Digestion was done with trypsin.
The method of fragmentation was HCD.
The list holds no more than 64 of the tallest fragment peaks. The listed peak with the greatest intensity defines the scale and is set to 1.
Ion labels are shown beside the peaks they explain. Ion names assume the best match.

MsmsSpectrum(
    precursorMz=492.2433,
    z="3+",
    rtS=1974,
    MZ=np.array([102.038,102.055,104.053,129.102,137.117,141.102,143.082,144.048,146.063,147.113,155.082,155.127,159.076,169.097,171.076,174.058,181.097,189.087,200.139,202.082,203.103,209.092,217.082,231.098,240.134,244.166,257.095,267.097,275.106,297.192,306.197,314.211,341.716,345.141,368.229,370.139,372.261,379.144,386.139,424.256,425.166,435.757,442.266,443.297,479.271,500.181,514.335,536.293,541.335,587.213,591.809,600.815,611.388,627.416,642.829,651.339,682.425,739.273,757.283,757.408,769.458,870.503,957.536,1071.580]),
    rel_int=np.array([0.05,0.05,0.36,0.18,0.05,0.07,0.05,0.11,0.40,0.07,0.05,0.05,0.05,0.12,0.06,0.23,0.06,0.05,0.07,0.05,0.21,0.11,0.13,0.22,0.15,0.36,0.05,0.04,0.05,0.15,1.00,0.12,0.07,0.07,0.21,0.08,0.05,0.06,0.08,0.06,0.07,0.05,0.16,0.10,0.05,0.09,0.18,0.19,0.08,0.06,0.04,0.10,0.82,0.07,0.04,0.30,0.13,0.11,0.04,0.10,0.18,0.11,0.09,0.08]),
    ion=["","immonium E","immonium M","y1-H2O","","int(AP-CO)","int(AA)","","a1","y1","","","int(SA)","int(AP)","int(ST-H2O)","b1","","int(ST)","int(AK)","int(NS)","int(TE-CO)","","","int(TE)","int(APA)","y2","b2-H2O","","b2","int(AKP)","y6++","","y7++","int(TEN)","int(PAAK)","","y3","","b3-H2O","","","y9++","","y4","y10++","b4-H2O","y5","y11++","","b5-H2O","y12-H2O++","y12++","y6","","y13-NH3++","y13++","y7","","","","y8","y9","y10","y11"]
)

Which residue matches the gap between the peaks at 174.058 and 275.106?
It works out to 101.048, which fits threonine (T) (residue mass 101.048).

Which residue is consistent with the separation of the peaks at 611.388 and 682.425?
It works out to 71.037, which fits alanine (A) (residue mass 71.037).

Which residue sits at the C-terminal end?
Lysine [K].

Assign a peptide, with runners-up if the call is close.
[Acetyl]-MTENSTSAPAAKPK, probability 0.99

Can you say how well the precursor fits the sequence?
The theoretical m/z is 492.2451, which gives an error of -3.6 ppm.

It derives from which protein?
Histone H1.0 (H1-0, P07305), residues 1 to 14.